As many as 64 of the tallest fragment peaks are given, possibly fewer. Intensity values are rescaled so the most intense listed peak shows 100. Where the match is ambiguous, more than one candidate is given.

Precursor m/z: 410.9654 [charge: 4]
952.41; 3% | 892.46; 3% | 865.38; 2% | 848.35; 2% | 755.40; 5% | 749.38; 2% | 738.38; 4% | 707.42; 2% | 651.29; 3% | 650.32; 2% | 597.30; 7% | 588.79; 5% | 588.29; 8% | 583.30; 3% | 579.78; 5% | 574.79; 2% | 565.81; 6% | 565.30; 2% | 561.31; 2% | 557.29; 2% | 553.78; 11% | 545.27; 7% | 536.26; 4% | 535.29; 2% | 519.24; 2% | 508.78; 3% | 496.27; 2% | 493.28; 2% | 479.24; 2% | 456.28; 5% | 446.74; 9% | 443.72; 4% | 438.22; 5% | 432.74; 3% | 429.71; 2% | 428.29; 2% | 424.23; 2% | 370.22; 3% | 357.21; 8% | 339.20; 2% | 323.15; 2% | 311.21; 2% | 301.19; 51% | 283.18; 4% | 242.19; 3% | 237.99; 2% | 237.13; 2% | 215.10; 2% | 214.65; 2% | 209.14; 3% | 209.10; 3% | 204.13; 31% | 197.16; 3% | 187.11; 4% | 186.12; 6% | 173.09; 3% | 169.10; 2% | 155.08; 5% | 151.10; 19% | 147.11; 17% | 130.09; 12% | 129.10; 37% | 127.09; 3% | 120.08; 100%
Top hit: KLDVNNAHVDSFPGK
Conf.: confident
Theoretical neutral mass: 1639.8318 Da | Precursor mass error: +0.4 ppm | Matched intensity: 86% | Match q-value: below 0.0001 | Source protein: Protein 4.1 homolog isoform X1 (LOC113494423, A0A7E5VJS5) | Residues: 1124-1138
Ion assignments:
120.08  immonium F
127.09  int(PG-CO)
129.10  y1-H2O
130.09  y1-NH3
147.11  y1
151.10  y3++
155.08  int(PG)
186.12  y2-H2O
187.11  y2-NH3
204.13  y2
209.10  int(AH)
209.14  int(HV-CO)
215.10  int(DV)
237.13  int(HV)
242.19  b2
283.18  y3-H2O
301.19  y3
323.15  int(NAH)
339.20  b3-H2O
357.21  b3
428.29  a4
438.22  b8-NH3++
443.72  y8++
446.74  b8++
456.28  b4
479.24  y9++
496.27  b9++
535.29  y5
536.26  y10++
545.27  b10-NH3++
553.78  b10++
588.29  b11-H2O++
588.79  b11-NH3++
597.30  b11++
650.32  y6
738.38  b7-NH3
749.38  y7
755.40  b7
892.46  b8

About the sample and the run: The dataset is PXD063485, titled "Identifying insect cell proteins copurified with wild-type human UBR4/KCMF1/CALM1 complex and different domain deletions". Taxon: Trichoplusia ni. The sample: strain: High Five cells; material: purified recombinant human UBR4/KCMF1/CALM1 complex with copurified insect proteins; extract: HisTrap affinity and size-exclusion purification. Digestion was done with trypsin. MS2 spectra: HCD, acquired on Orbitrap Exploris 480.